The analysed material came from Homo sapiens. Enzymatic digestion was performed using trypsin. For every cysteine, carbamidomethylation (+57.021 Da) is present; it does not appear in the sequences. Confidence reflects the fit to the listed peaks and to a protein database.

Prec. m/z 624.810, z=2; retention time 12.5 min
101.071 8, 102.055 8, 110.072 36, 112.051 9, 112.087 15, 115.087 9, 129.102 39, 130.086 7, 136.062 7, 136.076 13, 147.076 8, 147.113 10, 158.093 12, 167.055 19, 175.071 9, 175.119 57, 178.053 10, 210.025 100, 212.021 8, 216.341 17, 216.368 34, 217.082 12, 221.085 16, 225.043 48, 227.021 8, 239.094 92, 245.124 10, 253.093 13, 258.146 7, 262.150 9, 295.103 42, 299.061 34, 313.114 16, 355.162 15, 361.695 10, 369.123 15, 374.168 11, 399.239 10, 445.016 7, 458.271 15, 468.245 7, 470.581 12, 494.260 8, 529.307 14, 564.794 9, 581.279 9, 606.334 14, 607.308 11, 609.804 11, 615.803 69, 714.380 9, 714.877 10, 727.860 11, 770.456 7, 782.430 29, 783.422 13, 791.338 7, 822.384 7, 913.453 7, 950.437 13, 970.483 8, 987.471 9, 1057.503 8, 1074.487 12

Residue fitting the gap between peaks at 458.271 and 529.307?
The gap amounts to 71.036; the matching residue is alanine (A) at residue mass 71.037.

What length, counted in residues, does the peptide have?
It contains 13 residues.

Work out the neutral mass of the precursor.
1247.605 Da, found by subtracting 1.00728 from the m/z and multiplying the difference by 2.

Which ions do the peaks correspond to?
{"imm(R-NH3)": 112.09, "a2": 147.08, "y1-NH3": 158.09, "b2": 175.07, "y1": 175.12, "y2-NH3": 245.12, "y2": 262.15, "y4": 458.27, "y10++": 494.26, "y5": 529.31, "parent-H2O++": 615.80, "y8-NH3": 782.43, "b9": 791.34, "y10-NH3": 970.48, "b11": 987.47, "b12": 1074.49}

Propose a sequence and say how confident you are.
SSSGMGGRAPVSR
Reliability: 99%